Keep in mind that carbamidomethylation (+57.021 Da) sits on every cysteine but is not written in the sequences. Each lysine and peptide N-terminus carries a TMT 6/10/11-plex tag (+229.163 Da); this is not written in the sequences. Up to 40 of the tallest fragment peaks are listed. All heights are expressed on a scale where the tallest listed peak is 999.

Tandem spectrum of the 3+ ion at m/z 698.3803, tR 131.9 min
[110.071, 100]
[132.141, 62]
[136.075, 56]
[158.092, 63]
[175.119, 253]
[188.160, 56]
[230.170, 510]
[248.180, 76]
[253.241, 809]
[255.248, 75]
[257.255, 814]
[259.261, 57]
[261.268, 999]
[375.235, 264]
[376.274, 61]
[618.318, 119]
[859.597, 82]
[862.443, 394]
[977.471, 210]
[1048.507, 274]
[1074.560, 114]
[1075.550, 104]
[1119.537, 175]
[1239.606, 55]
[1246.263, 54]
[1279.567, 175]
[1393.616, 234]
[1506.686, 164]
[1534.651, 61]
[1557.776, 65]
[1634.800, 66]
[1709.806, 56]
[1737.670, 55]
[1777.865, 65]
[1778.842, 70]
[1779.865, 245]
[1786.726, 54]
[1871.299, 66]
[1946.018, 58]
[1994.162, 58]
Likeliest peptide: KLNCAADMLQDSLR
How sure: 0.99
Runners-up: none
Modified residues: only the fixed ones | Precursor error: +0.8 ppm | Matched intensity: 39% | Backbone bonds with an ion: 10 of 13 | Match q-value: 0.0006 | Organism: Mytilus galloprovincialis | Measured neutral mass: 2092.119 Da | Stretches of unproven order: M8-L9, Q10-D11, S12-L13
Fragment assignments: 158.092 [y1-NH3], 175.119 [y1], 230.170 [tag ion], 375.235 [y3], 618.318 [y5], 862.443 [y7], 977.471 [y8], 1048.507 [y9], 1119.537 [y10], 1279.567 [y11], 1393.616 [y12], 1506.686 [y13]

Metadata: Biological source: Mytilus galloprovincialis. Experimental condition: run type: fraction series; material: gills; mixed conditions: control, solvent control (acetone) and TDCPP 10 µg/L at 7 and 28 days; extract: high pH reversed-phase peptide fraction; fraction: fraction 7. Enzymatic digestion was performed using trypsin. Spectra from LTQ Orbitrap Elite.